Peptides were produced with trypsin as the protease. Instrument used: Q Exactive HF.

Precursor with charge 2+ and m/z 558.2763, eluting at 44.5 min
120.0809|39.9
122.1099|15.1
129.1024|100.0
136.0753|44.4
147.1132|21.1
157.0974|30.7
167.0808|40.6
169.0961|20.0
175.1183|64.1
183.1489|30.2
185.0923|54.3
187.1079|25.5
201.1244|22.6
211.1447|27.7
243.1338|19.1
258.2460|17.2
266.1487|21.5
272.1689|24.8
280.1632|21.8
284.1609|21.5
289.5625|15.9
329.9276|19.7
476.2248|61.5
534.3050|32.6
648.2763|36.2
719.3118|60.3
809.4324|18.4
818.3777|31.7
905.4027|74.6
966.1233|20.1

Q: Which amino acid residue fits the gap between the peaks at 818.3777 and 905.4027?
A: Gap: 87.0250 | Match: serine (S) | Residue mass: 87.0320

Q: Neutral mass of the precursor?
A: 1114.538 Da, obtained as 2 × (m/z − 1.00728).

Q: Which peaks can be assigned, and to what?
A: y1 +R = 175.1183; y3 +WD = 476.2248; y5 +GD = 648.2763; y6 +A = 719.3118; y7 +V = 818.3777; y8 +S = 905.4027; b2 +IP = 211.1447; b3-H2O = 280.1632; a2 = 183.1489; int PSV-H2O = 266.1487; int PSV = 284.1609

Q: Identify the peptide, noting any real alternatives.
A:
* IPSVAGDWDR (prob. 99%)

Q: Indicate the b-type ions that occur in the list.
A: b2.

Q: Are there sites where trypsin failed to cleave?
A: No.

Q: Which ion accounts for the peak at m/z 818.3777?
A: m/z 818.3777 is assigned as y7, that is, the last 7 residues (VAGDWDR), charge 1+.

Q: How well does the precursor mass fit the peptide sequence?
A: -2.4 ppm, based on a calculated m/z of 558.2776.